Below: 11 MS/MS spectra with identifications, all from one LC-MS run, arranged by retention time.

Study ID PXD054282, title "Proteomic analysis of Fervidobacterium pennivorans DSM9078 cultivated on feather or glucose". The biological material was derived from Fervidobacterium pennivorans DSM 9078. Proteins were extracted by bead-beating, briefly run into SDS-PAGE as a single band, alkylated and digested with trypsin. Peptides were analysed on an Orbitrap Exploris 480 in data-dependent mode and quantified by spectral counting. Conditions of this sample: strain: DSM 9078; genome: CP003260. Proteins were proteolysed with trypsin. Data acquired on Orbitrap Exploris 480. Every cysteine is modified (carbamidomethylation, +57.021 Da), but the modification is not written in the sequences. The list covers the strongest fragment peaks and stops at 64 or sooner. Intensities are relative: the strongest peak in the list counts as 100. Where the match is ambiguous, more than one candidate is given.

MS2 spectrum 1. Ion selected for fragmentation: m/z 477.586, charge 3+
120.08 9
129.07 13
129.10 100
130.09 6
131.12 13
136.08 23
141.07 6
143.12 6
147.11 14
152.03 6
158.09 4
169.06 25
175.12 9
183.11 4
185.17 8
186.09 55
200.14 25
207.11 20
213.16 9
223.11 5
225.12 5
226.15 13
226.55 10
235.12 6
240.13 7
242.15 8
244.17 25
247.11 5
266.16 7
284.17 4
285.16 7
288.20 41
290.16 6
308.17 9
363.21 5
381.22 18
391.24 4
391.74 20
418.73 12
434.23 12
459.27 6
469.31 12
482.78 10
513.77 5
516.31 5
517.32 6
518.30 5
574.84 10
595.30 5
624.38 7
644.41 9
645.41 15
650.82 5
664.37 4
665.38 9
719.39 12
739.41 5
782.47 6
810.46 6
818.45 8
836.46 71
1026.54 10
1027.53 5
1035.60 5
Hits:
- IQYSEGFHPKPK | secure
Calculated monoisotopic mass: 1429.7354 Da
Explained peaks:
129.10: y1-H2O
244.17: y2
136.08: imm. Y
147.11: y1
226.15: y2-H2O
469.31: y4
1026.54: y9
120.08: imm. F
242.15: b2
810.46: y7
130.09: y1-NH3
650.82: y11-NH3++
513.77: y9++
225.12: b2-NH3
595.30: y10++
Likely interfering peptide: GQVLAKPGSITPHK, 3+, precursor 478.28. Ions: b2 186.09, b3 285.16, y3 381.22, y7 739.41, y8 836.46, y10 1035.60

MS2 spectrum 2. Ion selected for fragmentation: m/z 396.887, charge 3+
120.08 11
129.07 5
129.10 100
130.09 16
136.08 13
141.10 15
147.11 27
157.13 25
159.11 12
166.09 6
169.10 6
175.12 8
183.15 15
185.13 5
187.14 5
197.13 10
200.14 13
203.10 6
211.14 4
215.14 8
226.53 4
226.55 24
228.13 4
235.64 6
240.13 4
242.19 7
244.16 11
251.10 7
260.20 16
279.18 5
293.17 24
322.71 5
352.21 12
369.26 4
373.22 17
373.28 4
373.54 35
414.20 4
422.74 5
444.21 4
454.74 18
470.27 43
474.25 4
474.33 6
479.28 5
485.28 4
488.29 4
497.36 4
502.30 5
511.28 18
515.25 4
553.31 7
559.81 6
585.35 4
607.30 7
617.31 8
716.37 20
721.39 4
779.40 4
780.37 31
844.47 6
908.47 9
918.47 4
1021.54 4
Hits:
- AAKEDAETIIK | probable
Calculated monoisotopic mass: 1187.6398 Da
Explained peaks:
129.10: y1-H2O
147.11: y1
260.20: y2
130.09: y1-NH3
242.19: y2-H2O
474.33: y4
187.14: y3++
515.25: b5
373.28: y3
Likely interfering peptide: APLKYM[Oxidation]PPTR, 3+, precursor 397.22. Ions: b2 169.10, y1 175.12, y3 373.22, y4 470.27, y5 617.31, y6 780.37, y7 908.47, y8 1021.54

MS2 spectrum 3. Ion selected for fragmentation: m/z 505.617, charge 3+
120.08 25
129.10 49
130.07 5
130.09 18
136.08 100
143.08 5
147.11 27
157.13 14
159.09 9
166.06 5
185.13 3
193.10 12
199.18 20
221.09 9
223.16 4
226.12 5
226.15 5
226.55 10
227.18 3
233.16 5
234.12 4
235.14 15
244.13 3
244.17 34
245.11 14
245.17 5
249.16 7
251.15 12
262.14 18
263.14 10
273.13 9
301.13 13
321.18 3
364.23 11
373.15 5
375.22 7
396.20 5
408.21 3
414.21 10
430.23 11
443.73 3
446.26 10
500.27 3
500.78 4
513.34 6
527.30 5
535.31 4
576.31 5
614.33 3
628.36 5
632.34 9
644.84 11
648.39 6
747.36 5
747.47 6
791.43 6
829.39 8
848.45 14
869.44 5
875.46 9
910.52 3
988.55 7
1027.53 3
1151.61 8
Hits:
- ILHYIKDWAIDK | secure
Calculated monoisotopic mass: 1513.8293 Da
Explained peaks:
136.08: imm. Y
129.10: y1-H2O
147.11: y1
199.18: a2
130.09: y1-NH3
262.14: y2
245.11: y2-NH3
157.13: internal AI-CO
301.13: internal HY
251.15: internal LH
430.23: y10+++
644.84: y10++
364.23: b3
414.21: internal LHY
446.26: y4
273.13: internal HY-CO
632.34: y5
159.09: imm. W
875.46: y7
1151.61: y9
375.22: y3
988.55: y8
527.30: b4
747.36: y6
373.15: internal DWA
576.31: y9++
223.16: internal LH-CO
614.33: y5-H2O
244.13: y2-H2O
227.18: b2
185.13: internal AI
Likely interfering peptide: YGYDLGVPK, 2+, precursor 506.26. Ions: b2 221.09, y2 244.17, y5 513.34, y6 628.36, y7 791.43, y8 848.45

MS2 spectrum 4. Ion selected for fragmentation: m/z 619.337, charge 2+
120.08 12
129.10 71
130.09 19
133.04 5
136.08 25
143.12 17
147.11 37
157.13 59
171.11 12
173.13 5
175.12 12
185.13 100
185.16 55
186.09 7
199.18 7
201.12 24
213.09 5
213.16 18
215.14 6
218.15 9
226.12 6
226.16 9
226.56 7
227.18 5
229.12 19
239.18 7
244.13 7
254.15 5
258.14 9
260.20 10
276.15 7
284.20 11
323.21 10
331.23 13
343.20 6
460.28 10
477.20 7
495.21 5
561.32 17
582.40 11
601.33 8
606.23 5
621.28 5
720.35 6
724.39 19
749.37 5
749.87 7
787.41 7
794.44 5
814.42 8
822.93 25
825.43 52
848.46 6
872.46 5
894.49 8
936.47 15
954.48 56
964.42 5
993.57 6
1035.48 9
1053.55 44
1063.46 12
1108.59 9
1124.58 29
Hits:
- IAVETYTELAK | secure
Calculated monoisotopic mass: 1236.6602 Da
Explained peaks:
185.13: b2
129.10: y1-H2O
157.13: a2
954.48: y8
825.43: y7
1053.55: y9
147.11: y1
1124.58: y10
136.08: imm. Y
201.12: y2-NH3
229.12: internal VE
130.09: y1-NH3
724.39: y6
143.12: internal AV-CO
561.32: y5
936.47: y8-H2O
331.23: y3
171.11: internal AV
284.20: b3
460.28: y4
218.15: y2
495.21: internal ETYT

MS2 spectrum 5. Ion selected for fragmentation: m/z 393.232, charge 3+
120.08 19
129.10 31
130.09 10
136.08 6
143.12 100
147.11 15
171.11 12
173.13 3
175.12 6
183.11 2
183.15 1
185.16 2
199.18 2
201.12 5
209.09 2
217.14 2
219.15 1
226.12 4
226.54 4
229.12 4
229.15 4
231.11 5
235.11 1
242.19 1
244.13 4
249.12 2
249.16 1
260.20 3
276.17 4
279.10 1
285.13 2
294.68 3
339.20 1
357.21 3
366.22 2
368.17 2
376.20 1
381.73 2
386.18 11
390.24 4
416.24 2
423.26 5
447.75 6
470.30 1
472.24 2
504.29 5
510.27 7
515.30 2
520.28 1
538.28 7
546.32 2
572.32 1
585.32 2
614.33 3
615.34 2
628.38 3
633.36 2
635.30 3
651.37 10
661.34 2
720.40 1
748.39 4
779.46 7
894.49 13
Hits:
- GIIDKIDYIK | secure
Calculated monoisotopic mass: 1176.6754 Da
Explained peaks:
143.12: a2
129.10: y1-H2O
147.11: y1
894.49: y7
171.11: b2
651.37: y5
130.09: y1-NH3
779.46: y6
538.28: y4
136.08: imm. Y
447.75: y7++
504.29: y8++
201.12: internal ID-CO
423.26: y3
390.24: y6++
229.12: internal ID
244.13: internal DK
260.20: y2
357.21: internal IDK
633.36: y5-H2O
242.19: y2-H2O
279.10: internal DY
520.28: y4-H2O
470.30: internal IIDK

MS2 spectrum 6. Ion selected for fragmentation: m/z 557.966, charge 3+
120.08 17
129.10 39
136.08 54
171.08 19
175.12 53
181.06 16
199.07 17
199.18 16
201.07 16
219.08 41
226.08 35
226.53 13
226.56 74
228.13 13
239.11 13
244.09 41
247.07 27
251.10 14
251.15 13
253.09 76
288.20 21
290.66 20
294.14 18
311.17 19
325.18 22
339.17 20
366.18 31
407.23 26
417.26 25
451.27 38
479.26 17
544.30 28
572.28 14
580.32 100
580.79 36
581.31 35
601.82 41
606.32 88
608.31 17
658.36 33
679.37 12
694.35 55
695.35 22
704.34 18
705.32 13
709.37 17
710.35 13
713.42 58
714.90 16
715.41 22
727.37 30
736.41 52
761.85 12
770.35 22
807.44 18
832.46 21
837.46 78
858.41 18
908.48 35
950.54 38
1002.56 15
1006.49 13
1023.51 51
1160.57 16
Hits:
- ENLIDHLTGVYNRK | secure
Calculated monoisotopic mass: 1670.8740 Da
Explained peaks:
580.32: y4
837.46: y7
136.08: imm. Y
736.41: y6
244.09: b2
601.82: y10++
129.10: y1-H2O
950.54: y8
226.08: b2-H2O
658.36: y11++
366.18: internal IDH
544.30: y9++
417.26: y3
715.41: y12++ M+1
339.17: b3-H2O
290.66: y4++
479.26: internal LIDH
714.90: y12++
705.32: b6-NH3
Likely interfering peptide: MDYTHDTLNEYIR, 3+, precursor 557.59. Ions: y1 175.12, b2 247.07, y2 288.20, y3 451.27, y5 694.35, y6 807.44, y7 908.48, y8 1023.51, y9 1160.57

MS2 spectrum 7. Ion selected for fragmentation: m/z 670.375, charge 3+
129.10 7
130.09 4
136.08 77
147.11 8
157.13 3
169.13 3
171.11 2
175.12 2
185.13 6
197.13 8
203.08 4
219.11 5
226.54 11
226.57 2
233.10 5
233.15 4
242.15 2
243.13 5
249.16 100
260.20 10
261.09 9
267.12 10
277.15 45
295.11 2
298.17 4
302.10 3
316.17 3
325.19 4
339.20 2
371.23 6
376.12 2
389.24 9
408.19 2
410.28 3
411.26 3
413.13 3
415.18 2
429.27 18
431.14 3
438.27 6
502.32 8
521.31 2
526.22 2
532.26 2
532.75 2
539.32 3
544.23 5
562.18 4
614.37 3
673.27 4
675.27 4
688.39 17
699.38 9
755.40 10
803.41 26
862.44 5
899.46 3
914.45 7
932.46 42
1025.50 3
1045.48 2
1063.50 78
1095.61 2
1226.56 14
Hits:
- LAVEMLEKVQIPEPEKR | probable
Calculated monoisotopic mass: 2008.1027 Da
Explained peaks:
755.40: y6
185.13: b2
157.13: a2
1095.61: y9
175.12: y1
Likely interfering peptide: LYMEDGEIELK, 2+, precursor 670.33. Ions: y1 147.11, y2 260.20, b2 277.15, y3 389.24, b3 408.19, y4 502.32, y6 688.39, y7 803.41, y8 932.46, y9 1063.50, y10 1226.56

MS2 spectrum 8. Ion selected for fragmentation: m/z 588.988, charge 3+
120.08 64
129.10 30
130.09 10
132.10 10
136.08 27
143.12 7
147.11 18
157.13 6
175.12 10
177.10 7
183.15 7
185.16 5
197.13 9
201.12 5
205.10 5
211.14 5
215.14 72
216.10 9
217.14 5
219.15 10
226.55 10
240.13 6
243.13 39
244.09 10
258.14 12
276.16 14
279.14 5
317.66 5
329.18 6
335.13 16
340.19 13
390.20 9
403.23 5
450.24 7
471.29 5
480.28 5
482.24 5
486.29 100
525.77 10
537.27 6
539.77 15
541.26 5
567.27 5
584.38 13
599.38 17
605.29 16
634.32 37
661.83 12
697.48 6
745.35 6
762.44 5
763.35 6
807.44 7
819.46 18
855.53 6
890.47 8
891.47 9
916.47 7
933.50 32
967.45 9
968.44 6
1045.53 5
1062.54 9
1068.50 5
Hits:
- KQTILLTGFEPFGGEK | secure
Calculated monoisotopic mass: 1763.9458 Da
Explained peaks:
120.08: b2-H2O++
634.32: y6
129.10: y1-H2O
147.11: y1
276.16: y2
584.38: b5
258.14: y2-H2O
130.09: y1-NH3
244.09: internal GGE
390.20: y4
967.45: y9
240.13: b2-NH3
745.35: y7-H2O
537.27: y5
855.53: b8
1068.50: y10
471.29: b4
317.66: y6++

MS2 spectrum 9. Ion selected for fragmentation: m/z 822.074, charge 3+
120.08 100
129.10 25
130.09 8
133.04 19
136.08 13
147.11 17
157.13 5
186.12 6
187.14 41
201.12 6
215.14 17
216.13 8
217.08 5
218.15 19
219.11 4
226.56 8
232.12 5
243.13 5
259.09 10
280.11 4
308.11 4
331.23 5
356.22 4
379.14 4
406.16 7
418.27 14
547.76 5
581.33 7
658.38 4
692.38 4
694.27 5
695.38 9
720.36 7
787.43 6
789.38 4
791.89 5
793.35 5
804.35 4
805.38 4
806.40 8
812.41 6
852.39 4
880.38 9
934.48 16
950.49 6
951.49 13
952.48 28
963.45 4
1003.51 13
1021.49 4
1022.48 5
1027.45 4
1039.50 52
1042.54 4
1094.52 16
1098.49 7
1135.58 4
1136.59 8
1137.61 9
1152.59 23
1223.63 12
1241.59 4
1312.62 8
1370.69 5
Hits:
- TISKLDEFCFALSEQNYSIAK | secure
Calculated monoisotopic mass: 2463.1992 Da
Explained peaks:
120.08: imm. F
1039.50: y9
187.14: a2
952.48: y8
129.10: y1-H2O
1152.59: y10
133.04: imm. C(cam)
218.15: y2
215.14: b2
147.11: y1
1094.52: b9
934.48: b8
418.27: y4
136.08: imm. Y
1223.63: y11
130.09: y1-NH3
216.13: internal SK
1312.62: b11
806.40: y7-NH3
581.33: y5
201.12: y2-NH3
331.23: y3
547.76: b9++
217.08: internal SE
1370.69: y12
1022.48: y9-NH3
308.11: internal FC
379.14: internal CFA
280.11: internal FC-CO
1241.59: b10
1021.49: y9-H2O
219.11: internal FA
658.38: b6

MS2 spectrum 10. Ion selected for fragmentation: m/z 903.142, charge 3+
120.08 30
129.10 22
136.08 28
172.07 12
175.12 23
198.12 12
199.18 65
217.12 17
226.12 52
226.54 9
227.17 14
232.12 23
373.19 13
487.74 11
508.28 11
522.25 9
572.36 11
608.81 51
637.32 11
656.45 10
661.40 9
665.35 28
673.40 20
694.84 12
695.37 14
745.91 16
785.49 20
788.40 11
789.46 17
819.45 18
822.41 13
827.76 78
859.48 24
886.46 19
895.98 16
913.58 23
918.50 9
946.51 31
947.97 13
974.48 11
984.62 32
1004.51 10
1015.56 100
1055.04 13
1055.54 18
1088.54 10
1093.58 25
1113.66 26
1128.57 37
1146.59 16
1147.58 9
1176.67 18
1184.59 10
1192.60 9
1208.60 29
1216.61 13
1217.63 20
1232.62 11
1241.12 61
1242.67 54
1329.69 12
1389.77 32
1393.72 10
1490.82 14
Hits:
- LIPQFTLKDEEGKDFSWTNLLGR | secure
Calculated monoisotopic mass: 2706.4017 Da
Explained peaks:
827.76: y21+++
199.18: a2
1241.12: y21++
1128.57: y19++
946.51: y8
120.08: imm. F
1208.60: y10
1093.58: y9
859.48: y7
175.12: y1
673.40: y6
1055.54: y18++ M+1
227.17: b2
373.19: internal PQF
1055.04: y18++
947.97: y16++
572.36: y5
1232.62: y21-NH3++
1004.51: y17++
1393.72: y12
1192.60: y20++

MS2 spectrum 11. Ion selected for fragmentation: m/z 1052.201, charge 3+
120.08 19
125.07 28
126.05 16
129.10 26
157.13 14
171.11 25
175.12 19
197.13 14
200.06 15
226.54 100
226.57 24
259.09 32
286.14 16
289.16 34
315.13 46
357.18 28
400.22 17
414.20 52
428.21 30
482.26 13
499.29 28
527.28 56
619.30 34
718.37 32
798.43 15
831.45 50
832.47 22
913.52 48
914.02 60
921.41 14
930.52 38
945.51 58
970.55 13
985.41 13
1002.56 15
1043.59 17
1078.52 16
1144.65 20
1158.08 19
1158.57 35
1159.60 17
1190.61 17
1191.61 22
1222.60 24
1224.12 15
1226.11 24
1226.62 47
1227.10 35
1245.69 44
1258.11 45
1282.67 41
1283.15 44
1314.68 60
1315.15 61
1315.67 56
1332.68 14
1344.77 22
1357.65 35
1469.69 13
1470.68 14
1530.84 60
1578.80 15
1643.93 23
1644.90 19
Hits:
- IGADAVIAEGM[Oxidation]ESGGHIGEVTTLVLVNAVCR | secure
Calculated monoisotopic mass: 3153.5798 Da
Explained peaks:
1314.68: y25++
1530.84: y14
527.28: b6
831.45: y7
315.13: internal GADA
1258.11: y24++
1245.69: y11
1282.67: y25-CH4SO++
930.52: y8
1158.57: y22++ M+1
619.30: y5
718.37: y6
428.21: b5
499.29: a6
357.18: b4
171.11: b2
1222.60: y23++
1643.93: y15
1344.77: y12
1144.65: y10
175.12: y1
1158.08: y22++
400.22: a5
1190.61: y23-CH4SO++
1043.59: y9
286.14: internal DAV